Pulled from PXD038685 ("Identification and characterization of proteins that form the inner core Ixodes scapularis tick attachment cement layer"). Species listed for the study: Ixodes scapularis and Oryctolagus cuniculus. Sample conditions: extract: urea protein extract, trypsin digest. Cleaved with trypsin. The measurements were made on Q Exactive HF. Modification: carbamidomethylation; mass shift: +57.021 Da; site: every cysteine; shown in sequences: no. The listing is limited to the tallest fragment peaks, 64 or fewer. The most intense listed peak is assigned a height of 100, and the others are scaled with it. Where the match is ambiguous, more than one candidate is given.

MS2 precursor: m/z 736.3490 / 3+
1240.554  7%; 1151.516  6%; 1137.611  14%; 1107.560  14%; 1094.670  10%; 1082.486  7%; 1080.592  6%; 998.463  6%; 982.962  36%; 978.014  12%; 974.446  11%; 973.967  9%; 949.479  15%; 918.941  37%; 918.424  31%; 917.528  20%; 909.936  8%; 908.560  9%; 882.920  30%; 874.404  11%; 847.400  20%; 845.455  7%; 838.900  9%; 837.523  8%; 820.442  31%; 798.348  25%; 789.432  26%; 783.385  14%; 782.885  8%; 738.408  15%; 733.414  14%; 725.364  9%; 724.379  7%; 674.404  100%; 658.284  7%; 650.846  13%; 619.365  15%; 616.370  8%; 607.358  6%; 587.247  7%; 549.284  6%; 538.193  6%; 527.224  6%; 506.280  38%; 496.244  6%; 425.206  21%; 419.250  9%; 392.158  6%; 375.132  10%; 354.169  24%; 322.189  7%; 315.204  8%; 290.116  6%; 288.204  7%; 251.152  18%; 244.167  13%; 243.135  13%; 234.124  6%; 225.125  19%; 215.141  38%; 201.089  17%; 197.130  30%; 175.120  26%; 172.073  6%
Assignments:
215.141,a2
506.280,y4
982.962,y18++
918.424,y17++
820.442,y7
882.920,y16++
175.120,y1
354.169,b3-H2O
425.206,b4-H2O
847.400,y15++
225.125,b2-H2O
201.089,internal-EA
949.479,y8
619.365,y5
733.414,y6
783.385,y14++ 13C
1107.560,y10
243.135,b2
974.446,y18-NH3++
874.404,y16-NH3++
973.967,y18-H2O++
838.900,y15-NH3++
725.364,y13++
419.250,y3
909.936,y17-NH3++
782.885,y14++
1240.554,b12-H2O
288.204,y2
1082.486,b10-H2O
496.244,b5-H2O
Possible peptides:
* ELEAAEDRADSAESNLSMIR: 0.99
Modifications: none | Elemental formula: C88H147N27O37S | Mass error: +3.6 ppm | Intensity explained: 52% | Cleavages seen: 15 of 19 | Order not fixed by the main ion series: E1-L2, R8-D10, S11-A12